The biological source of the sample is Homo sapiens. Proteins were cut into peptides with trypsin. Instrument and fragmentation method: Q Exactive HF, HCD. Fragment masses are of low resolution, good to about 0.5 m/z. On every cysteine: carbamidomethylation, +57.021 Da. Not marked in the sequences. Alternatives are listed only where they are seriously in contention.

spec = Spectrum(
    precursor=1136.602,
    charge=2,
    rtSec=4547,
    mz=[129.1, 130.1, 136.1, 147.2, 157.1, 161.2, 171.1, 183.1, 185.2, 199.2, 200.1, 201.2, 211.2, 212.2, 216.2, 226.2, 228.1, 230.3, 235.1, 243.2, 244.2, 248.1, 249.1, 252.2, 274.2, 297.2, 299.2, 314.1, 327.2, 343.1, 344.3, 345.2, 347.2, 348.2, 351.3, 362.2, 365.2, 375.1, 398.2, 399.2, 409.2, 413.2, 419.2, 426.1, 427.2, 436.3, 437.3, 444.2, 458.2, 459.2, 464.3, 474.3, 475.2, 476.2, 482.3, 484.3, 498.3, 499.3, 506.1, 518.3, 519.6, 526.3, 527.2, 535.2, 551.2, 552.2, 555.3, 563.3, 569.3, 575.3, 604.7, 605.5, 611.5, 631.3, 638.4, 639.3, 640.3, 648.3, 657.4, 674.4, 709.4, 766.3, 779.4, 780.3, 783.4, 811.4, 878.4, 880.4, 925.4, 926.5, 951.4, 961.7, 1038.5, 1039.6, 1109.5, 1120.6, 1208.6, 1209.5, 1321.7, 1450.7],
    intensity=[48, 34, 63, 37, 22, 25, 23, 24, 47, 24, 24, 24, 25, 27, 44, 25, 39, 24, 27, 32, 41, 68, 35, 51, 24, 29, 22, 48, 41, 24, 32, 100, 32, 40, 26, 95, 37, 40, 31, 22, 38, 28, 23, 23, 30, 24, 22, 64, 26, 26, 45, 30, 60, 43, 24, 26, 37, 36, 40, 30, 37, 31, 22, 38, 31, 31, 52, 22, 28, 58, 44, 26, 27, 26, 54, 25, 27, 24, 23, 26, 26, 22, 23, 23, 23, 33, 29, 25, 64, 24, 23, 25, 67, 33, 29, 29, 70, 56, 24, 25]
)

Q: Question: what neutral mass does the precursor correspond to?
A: Multiplying (m/z − 1.00728) by 2 gives a neutral mass of 2271.189 Da.

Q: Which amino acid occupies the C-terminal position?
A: K (lysine).

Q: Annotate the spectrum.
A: 129.1 = y1-H2O, 136.1 = immonium Y, 147.2 = y1, 183.1 = b2-H2O, 248.1 = y2, 362.2 = y3, 426.1 = b4-H2O, 427.2 = b4-NH3, 444.2 = b4, 458.2 = y4-NH3, 475.2 = y4, 569.3 = b10++, 575.3 = b5, 638.4 = y5, 639.3 = y5 isotope, 657.4 = b6-NH3, 674.4 = b6 or y12++, 709.4 = y6, 783.4 = a7, 811.4 = b7, 925.4 = b8, 926.5 = b8 isotope, 951.4 = y8, 1038.5 = b9, 1039.6 = b9 isotope, 1120.6 = b10-NH3, 1208.6 = b11, 1209.5 = b11 isotope, 1321.7 = b12, 1450.7 = b13

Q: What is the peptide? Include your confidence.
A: VTNEMVHNLVAIELAYINTK
Estimated confidence: 0.99

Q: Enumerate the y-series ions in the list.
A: y1, y2, y3, y4, y5, y6 and y8.

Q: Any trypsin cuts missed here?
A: Missed sites: 0.

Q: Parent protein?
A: Dynamin-1-like protein (DNM1L, O00429), residues 478 to 497.